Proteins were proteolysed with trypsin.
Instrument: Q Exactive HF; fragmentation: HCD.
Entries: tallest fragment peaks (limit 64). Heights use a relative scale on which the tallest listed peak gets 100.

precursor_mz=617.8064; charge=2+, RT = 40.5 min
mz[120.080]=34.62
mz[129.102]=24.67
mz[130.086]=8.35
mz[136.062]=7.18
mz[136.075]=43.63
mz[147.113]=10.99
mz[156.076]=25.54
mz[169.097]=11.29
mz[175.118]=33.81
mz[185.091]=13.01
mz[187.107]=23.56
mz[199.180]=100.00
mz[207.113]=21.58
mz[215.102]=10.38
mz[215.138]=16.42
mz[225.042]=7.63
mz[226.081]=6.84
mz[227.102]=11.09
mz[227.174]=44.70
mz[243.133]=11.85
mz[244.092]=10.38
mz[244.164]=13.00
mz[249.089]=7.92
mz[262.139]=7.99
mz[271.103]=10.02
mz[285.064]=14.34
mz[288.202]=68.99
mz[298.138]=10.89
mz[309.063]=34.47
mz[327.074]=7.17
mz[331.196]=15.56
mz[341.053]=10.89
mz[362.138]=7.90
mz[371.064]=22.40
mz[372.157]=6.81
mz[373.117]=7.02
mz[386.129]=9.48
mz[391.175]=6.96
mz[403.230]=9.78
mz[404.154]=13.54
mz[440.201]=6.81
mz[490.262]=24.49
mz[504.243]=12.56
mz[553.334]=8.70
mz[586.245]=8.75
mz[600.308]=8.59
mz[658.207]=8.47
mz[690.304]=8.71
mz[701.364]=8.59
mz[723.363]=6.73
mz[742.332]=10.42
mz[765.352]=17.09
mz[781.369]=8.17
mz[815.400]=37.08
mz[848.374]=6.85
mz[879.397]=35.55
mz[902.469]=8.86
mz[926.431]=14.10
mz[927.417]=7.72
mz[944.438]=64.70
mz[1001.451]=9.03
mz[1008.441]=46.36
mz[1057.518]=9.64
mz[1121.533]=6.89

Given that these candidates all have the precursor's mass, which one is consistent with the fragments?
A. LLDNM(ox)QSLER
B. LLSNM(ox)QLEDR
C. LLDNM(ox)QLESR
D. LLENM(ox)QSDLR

Candidate D, LLENM(ox)QSDLR.

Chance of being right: 99%
Peaks accounted for: 199.180 a2; 288.202 y2; 944.438 y8-CH4SO; 1008.441 y8; 227.174 b2; 815.400 y7-CH4SO; 879.397 y7; 175.118 y1; 490.262 y4; 765.352 y6; 403.230 y3; 1057.518 y9-CH4SO; 600.308 y5-H2O; 1121.533 y9; 440.201 y7^2+